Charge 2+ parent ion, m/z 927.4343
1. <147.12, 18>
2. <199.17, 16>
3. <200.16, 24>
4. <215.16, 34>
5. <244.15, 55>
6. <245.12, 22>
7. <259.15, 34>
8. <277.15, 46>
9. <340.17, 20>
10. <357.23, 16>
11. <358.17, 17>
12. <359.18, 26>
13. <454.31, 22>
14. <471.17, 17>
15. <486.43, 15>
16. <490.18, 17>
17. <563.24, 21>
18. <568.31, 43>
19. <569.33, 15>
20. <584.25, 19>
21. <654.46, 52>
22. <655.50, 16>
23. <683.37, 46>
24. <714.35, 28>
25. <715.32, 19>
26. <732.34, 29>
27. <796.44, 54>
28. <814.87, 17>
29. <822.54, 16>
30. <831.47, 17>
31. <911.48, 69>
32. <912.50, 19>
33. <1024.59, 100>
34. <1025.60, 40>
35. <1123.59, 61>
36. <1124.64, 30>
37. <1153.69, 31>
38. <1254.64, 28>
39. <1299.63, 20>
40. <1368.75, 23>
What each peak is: y1 +K (147.12) | y4 +GSY (454.31) | y5 +N (568.31) | b3 +EID (358.17) | b6 +ENM (732.34) | b7 +V (831.47) | b3-H2O (340.17) | b5-NH3 (584.25) | b6-H2O (714.35) | a2 (215.16) | y5 isotope (569.33)
Peptide: EIDENMVLDLNNGSYK
Chance of being right: 90%
Modifications: none
Chemical formula: C78H124N20O30S
Precursor error: +1.5 ppm
Neutral mass: 1852.854 Da

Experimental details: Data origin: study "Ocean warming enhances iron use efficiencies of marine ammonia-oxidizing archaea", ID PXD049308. The material is from Nitrosopumilus maritimus SCM1. Recorded for this sample: strain: SCM1; material: whole cells; medium: trace metal clean medium with 1 mM ammonia. The proteins had been digested by trypsin. Instrument used: Orbitrap Fusion. Fragment tolerance: 0.5 m/z.